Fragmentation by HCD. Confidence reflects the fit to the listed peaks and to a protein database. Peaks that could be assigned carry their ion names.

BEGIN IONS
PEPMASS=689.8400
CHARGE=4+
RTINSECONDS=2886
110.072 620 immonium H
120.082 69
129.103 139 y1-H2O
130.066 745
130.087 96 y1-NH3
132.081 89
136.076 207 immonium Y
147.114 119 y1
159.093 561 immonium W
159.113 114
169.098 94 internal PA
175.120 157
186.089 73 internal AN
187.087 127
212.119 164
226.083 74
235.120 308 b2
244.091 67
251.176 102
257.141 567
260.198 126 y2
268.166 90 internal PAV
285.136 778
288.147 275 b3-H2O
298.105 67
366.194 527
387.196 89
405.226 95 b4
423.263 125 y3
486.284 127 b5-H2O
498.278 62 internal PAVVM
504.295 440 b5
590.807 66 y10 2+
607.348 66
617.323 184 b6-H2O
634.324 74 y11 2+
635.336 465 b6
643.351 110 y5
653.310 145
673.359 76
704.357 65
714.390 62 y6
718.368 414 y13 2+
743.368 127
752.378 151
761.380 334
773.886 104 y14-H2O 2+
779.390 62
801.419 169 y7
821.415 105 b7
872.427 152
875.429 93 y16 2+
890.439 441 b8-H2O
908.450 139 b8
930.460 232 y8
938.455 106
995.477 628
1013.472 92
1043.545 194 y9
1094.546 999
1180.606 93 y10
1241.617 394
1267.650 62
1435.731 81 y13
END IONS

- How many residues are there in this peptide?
  Peptide length = 25 residues.

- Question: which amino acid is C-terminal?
  Lysine, i.e. K.

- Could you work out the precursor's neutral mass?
  Take the m/z, subtract 1.00728, multiply what remains by 4, and you get 2755.331 Da.

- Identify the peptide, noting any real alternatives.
  HPAVVMWSVANEPASHLESAGYYLK
Probability: 90%

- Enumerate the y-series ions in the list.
  y1, y2, y3, y5, y6, y7, y8, y9, y10, y11, y13 and y16.